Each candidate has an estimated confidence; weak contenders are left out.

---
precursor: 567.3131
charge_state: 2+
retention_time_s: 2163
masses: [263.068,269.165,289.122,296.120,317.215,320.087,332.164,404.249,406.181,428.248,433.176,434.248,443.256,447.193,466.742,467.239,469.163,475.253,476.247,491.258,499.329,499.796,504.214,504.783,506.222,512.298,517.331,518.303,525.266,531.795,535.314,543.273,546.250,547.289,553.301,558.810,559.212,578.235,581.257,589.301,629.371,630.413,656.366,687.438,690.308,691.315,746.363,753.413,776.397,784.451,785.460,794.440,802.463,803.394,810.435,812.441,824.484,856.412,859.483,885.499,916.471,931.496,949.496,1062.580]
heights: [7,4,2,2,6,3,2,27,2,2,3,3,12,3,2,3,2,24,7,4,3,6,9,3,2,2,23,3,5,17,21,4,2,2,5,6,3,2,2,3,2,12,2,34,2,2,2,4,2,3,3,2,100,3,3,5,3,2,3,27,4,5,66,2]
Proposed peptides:
1) ALM[Oxidation]DGLLSGIK, 0.99
Modified residues: oxidation on M3 | Elemental formula: C49H88N12O16S | Calculated mass: 1132.6162 Da | Precursor error: -4.0 ppm | Share of listed intensity explained: 79% | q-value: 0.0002 | Protein match: Tapemeasure protein (22, Q9B099) | Precursor neutral mass: 1132.612 Da
Peak annotations: y8+ 802.463, y9+ 949.496, y7+ 687.438, y4+ 404.249, y9-CH4SO+ 885.499, y9++ 475.253, y5+ 517.331, precursor-CH4SO++ 535.314, y10++ 531.795, y6+ 630.413, y9-CH4SO++ 443.256, b5+ 504.214, int(M[Oxidation]D) 263.068, y10-CH4SO++ 499.796, y3+ 317.215, y9-H2O+ 931.496, b8-CH4SO+ 753.413, b9-CH4SO+ 810.435, int(M[Oxidation]DG) 320.087, b4+ 447.193, y8-H2O+ 784.451, int(LM[Oxidation]DG) 433.176, y5-H2O+ 499.329, b9-H2O+ 856.412, b3+ 332.164, y9-NH3++ 466.742, y10+ 1062.580

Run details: The sample is from Mycobacterium phage Bxb1. Sample details: material: purified phage particles; extract: SDS lysate, S-trap tryptic digest. Cleaved with trypsin. Instrument: timsTOF Pro 2.